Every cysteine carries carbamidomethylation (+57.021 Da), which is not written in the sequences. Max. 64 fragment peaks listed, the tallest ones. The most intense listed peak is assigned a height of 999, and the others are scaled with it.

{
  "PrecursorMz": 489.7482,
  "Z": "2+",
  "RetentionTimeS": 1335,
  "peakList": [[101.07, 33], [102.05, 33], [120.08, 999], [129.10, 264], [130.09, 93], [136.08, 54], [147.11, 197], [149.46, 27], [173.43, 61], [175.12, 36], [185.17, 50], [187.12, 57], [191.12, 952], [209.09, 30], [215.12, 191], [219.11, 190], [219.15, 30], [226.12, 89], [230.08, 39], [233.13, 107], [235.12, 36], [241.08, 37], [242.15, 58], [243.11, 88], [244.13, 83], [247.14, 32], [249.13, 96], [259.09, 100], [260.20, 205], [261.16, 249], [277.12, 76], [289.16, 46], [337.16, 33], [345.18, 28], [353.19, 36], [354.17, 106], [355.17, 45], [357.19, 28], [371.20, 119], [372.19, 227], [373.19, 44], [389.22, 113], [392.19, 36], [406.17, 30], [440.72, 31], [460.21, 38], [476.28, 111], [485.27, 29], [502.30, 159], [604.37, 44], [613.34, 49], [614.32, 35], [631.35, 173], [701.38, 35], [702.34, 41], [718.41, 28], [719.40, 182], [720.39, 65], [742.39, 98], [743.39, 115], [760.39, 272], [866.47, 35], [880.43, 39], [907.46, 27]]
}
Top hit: AFEELQNK (confidence 99%)
Calculated mass: 977.4818 Da | Matched intensity: 68% | Bonds covered: 7 of 7 | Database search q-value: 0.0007 | Protein: DHHA1 domain protein (HMPREF0397_1870, D5RF85) | Residues: 37-44 | Taxon: Fusobacterium nucleatum | Measured neutral mass: 977.482 Da
Matched peaks: imm Q = 101.07, imm E = 102.05, imm F = 120.08, y1-H2O = 129.10, y1-NH3 = 130.09, y1 = 147.11, a2 = 191.12, b2 = 219.11, int. EE-H2O = 241.08, int. LQ = 242.15, int. QN = 243.11, y2-NH3 = 244.13, int. FE-CO = 249.13, int. EE = 259.09, y2 = 261.16, int. FE = 277.12, y3-H2O = 371.20, y3-NH3 = 372.19, y3 = 389.22, y4-NH3 = 485.27, y4 = 502.30, y5-H2O = 613.34, y5-NH3 = 614.32, y5 = 631.35, y6-H2O = 742.39, y6 = 760.39, y7 = 907.46

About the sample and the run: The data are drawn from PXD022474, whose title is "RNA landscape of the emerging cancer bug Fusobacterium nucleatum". The sample was prepared from Fusobacterium nucleatum subsp. nucleatum ATCC 23726. Sample details: strain: ATCC 23726. Digestion of the proteins employed trypsin. Instrument used: Orbitrap Fusion. Fragmentation used: HCD.